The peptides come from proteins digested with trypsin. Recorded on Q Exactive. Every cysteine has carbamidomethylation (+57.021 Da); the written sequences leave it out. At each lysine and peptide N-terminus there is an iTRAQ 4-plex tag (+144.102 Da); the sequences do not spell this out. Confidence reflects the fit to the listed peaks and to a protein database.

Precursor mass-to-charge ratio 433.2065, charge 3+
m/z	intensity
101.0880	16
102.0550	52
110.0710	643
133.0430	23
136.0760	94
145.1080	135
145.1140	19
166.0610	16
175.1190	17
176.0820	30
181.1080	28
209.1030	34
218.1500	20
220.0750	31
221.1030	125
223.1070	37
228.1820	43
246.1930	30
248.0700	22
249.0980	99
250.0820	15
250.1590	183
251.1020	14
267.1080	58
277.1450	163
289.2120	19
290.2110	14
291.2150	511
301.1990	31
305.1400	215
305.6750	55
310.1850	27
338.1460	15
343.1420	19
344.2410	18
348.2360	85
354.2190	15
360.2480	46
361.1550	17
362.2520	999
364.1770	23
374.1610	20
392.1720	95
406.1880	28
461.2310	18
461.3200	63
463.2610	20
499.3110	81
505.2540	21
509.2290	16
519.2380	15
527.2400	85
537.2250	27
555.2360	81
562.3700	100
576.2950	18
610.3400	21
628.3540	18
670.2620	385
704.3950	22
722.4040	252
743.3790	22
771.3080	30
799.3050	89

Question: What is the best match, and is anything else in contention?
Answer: CSYDEHAK, 99%

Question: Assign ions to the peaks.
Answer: Imm-E at 102.0550, Imm-H at 110.0710, Imm-C(cam) at 133.0430, Imm-Y at 136.0760, whole tag at 145.1080, internal HA-CO at 181.1080, internal HA at 209.1030, internal SY-CO at 223.1070, internal EH-H2O at 249.0980, y3++ at 250.1590, internal SY at 251.1020, internal EH at 267.1080, a1 at 277.1450, y1 at 291.2150, b1 at 305.1400, y4-H2O++ at 305.6750, internal EHA at 338.1460, y2-H2O at 344.2410, y2 at 362.2520, a2 at 364.1770, b2-H2O at 374.1610, b2 at 392.1720, y3 at 499.3110, a3 at 527.2400, b3-H2O at 537.2250, b3 at 555.2360, y4-H2O at 610.3400, y4 at 628.3540, b4 at 670.2620, y5 at 743.3790, a5 at 771.3080, b5 at 799.3050

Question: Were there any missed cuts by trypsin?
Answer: No, none.

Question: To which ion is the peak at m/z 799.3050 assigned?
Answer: The peak at m/z 799.3050 belongs to b5, i.e. the first 5 residues (CSYDE), charge 1+.